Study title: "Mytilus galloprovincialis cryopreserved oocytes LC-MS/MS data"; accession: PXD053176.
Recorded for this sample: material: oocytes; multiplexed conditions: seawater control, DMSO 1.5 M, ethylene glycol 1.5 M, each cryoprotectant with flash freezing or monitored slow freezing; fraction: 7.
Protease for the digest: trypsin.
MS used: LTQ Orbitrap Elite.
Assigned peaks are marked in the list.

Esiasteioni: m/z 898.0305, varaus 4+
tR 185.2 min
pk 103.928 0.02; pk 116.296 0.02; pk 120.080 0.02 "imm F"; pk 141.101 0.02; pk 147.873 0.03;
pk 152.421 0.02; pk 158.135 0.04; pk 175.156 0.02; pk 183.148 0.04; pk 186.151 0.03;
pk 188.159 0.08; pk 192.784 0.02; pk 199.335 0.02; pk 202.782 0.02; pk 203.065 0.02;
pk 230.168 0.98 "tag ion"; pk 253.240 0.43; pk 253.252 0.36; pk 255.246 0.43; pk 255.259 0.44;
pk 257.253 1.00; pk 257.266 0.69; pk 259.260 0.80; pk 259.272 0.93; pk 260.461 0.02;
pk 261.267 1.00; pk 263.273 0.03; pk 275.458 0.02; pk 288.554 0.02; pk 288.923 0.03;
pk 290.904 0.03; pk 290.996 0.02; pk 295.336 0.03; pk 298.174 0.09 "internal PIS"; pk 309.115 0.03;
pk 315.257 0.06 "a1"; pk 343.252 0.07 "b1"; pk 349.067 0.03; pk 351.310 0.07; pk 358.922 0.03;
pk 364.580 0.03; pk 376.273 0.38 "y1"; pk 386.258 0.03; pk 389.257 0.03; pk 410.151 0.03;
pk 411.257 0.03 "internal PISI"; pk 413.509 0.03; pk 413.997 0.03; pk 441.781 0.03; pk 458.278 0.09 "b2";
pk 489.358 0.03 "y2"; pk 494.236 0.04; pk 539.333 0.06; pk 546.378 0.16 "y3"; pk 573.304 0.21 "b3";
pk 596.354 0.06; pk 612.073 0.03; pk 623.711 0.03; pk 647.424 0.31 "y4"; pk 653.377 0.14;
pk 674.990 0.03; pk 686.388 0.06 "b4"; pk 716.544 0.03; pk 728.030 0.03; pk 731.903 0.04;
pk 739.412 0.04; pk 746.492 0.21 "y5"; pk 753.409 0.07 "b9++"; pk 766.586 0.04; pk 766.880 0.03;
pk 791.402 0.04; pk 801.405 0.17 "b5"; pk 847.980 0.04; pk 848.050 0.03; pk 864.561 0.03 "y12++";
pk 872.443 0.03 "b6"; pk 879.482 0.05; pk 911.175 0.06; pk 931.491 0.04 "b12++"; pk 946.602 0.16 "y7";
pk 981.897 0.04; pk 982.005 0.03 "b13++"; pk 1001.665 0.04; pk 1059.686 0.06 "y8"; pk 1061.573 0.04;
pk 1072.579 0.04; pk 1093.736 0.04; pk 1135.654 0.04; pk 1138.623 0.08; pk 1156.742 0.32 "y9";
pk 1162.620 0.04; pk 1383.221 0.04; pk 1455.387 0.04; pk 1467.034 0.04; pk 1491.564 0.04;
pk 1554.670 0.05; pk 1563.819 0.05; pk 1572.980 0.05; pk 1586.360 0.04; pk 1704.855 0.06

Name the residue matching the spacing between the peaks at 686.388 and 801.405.
gap=115.017; residue=aspartate (D); residue mass=115.027

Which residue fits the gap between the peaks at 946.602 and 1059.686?
Observed difference: 113.084. Matching residue: leucine or isoleucine (L/I). Residue mass: 113.084.

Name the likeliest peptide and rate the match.
1) (+229.16)-IDDIDAK(+229.16)FEIQDTLK(+229.16)PISIVTGLK(+229.16)	99%

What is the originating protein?
Uncharacterized protein (MGAL_10B007857, A0A8B6DKJ4), residues 270 to 293.

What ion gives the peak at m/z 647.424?
Ion: y4. m/z: 647.424. Corresponds to the last 4 residues (TGLK), charge 1+.

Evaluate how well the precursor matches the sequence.
Theoretical m/z = 898.0373, thus error = -7.6 ppm.

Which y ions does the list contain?
y1, y2, y3, y4, y5, y7, y8, y9 and y12.